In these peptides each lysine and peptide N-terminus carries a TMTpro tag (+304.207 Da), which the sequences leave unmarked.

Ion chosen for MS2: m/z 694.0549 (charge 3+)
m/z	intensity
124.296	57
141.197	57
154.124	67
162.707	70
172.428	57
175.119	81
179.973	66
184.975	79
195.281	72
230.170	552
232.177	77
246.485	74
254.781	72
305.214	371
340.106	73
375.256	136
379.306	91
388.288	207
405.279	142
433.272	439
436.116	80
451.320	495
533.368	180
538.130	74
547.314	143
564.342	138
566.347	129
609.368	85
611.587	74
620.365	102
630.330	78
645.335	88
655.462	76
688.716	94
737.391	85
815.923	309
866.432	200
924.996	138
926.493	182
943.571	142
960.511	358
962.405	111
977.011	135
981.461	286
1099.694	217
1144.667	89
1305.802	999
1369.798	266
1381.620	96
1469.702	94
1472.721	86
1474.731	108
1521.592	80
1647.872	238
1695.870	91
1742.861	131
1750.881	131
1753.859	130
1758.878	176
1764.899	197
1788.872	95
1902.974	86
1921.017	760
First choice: QNW[Trp->Kynurenin]EDTKDK
Posterior probability: 90%
PTMs: oxidation to kynurenine on W3
Formula: C72[13C]21H149N17[15N]6O29
Monoisotopic mass: 2079.1418 Da
Precursor error: +0.5 ppm
Share of listed intensity explained: 29%
Neutral mass: 2079.143 Da
Ions assigned:
mz,ion
305.21,tag ion
405.28,a1
433.27,b1
451.32,y1
547.31,b2
566.35,y2
737.39,b3
815.92,y8-NH3(2+)
866.43,b4
981.46,b5
1099.69,y4
1647.87,y8

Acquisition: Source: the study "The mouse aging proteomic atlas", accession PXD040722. The origin of the sample is Mus musculus. Sample conditions: strain: C57BL/6J; genotype: wild type; mixed in run: ages 6, 15, 24 and 30 months. enzyme=trypsin. Instrument = Orbitrap Fusion Lumos.